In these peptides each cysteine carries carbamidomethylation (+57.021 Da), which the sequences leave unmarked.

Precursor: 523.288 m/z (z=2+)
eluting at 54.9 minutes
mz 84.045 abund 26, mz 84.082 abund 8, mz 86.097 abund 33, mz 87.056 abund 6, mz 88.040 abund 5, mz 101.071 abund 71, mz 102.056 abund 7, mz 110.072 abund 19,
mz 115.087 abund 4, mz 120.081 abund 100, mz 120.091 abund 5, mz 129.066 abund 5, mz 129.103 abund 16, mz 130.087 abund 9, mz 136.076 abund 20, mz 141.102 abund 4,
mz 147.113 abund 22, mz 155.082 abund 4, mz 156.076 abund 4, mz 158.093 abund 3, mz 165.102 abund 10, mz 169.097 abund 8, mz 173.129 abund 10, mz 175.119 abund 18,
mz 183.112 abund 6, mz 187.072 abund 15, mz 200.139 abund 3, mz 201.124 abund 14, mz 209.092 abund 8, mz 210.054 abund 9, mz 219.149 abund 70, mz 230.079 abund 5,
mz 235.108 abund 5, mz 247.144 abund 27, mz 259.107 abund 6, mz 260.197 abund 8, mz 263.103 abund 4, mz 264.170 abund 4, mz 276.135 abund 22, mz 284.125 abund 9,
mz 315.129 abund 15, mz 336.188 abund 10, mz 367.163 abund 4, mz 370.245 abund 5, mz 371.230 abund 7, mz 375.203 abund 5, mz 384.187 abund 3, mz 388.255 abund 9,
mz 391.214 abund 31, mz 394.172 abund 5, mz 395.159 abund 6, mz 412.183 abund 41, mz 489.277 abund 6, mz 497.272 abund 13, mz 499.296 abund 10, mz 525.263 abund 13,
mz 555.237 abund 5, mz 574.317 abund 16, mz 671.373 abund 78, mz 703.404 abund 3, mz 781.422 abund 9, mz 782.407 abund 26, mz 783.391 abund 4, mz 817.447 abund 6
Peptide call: VFQPGEQIK, confident, 99%
Mods: none | Elemental formula: C48H76N12O14 | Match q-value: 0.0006
Fragment assignments:
mz 84.045 abund 26 [E-H2O immonium], mz 84.082 abund 8 [K-NH3 immonium], mz 86.097 abund 33 [L/I immonium], mz 87.056 abund 6 [none], mz 88.040 abund 5 [none], mz 101.071 abund 71 [Q immonium], mz 102.056 abund 7 [E immonium], mz 110.072 abund 19 [none],
mz 115.087 abund 4 [none], mz 120.081 abund 100 [F immonium], mz 120.091 abund 5 [none], mz 129.066 abund 5 [none], mz 129.103 abund 16 [y1-H2O], mz 130.087 abund 9 [y1-NH3], mz 136.076 abund 20 [none], mz 141.102 abund 4 [none],
mz 147.113 abund 22 [y1], mz 155.082 abund 4 [internal-PG], mz 156.076 abund 4 [none], mz 158.093 abund 3 [none], mz 165.102 abund 10 [none], mz 169.097 abund 8 [none], mz 173.129 abund 10 [none], mz 175.119 abund 18 [none],
mz 183.112 abund 6 [none], mz 187.072 abund 15 [internal-GE], mz 200.139 abund 3 [none], mz 201.124 abund 14 [none], mz 209.092 abund 8 [none], mz 210.054 abund 9 [none], mz 219.149 abund 70 [a2], mz 230.079 abund 5 [none],
mz 235.108 abund 5 [none], mz 247.144 abund 27 [b2], mz 259.107 abund 6 [none], mz 260.197 abund 8 [y2], mz 263.103 abund 4 [none], mz 264.170 abund 4 [none], mz 276.135 abund 22 [internal-FQ], mz 284.125 abund 9 [internal-PGE],
mz 315.129 abund 15 [internal-GEQ], mz 336.188 abund 10 [y6++], mz 367.163 abund 4 [none], mz 370.245 abund 5 [y3-H2O], mz 371.230 abund 7 [y3-NH3], mz 375.203 abund 5 [b3], mz 384.187 abund 3 [none], mz 388.255 abund 9 [y3],
mz 391.214 abund 31 [y7-H2O++], mz 394.172 abund 5 [none], mz 395.159 abund 6 [none], mz 412.183 abund 41 [internal-QPGE], mz 489.277 abund 6 [none], mz 497.272 abund 13 [none], mz 499.296 abund 10 [none], mz 525.263 abund 13 [internal-PGEQI],
mz 555.237 abund 5 [none], mz 574.317 abund 16 [y5], mz 671.373 abund 78 [y6], mz 703.404 abund 3 [none], mz 781.422 abund 9 [y7-H2O], mz 782.407 abund 26 [y7-NH3], mz 783.391 abund 4 [none], mz 817.447 abund 6 [none]

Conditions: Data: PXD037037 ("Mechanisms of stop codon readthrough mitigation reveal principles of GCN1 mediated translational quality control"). The study's record names Caenorhabditis elegans and Homo sapiens. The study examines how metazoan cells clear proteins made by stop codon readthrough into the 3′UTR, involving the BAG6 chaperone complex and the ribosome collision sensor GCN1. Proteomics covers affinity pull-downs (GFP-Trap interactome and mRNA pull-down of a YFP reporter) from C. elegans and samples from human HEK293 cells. enzyme=trypsin. The instrument in this experiment was Q Exactive HF; ions were fragmented by HCD.